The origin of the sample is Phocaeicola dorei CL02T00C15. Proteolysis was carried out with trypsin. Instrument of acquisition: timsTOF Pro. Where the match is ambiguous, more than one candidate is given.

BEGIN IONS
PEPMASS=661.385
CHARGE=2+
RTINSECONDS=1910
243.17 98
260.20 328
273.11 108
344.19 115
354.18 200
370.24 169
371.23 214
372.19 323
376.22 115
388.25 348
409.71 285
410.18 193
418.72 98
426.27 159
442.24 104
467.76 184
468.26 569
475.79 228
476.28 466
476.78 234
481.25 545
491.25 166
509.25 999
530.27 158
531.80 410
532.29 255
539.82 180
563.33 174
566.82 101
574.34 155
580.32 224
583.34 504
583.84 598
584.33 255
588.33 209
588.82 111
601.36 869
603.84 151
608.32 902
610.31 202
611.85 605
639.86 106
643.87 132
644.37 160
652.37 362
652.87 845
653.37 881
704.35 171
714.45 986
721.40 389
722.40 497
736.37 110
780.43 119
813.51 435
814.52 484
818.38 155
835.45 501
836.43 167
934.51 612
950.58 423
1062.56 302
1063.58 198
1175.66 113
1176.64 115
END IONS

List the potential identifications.
VGSQHVINVQLK
Certainty: high, 99%

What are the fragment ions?
260.20: y2
388.25: y3
601.36: y5
714.45: y6
813.51: y7
950.58: y8
475.79: y8++
539.82: y9++
583.34: y10++
611.85: y11++
372.19: b4
509.25: b5
608.32: b6
721.40: b7
835.45: b8
934.51: b9
467.76: b9++
1062.56: b10
531.80: b10++
1175.66: b11
588.33: b11++
243.17: y2-NH3
371.23: y3-NH3
584.33: y5-NH3
574.34: y10-H2O++
354.18: b4-H2O
409.71: b8-NH3++
344.19: a4
481.25: a5
580.32: a6
652.37: prec-H2O++
652.87: prec-NH3++
410.18: internal-GSQH
426.27: internal-VINV
583.84: y10++ isotope
653.37: prec-NH3++ isotope

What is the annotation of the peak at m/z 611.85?
m/z 611.85: y11++, the last 11 residues (GSQHVINVQLK), charge 2+.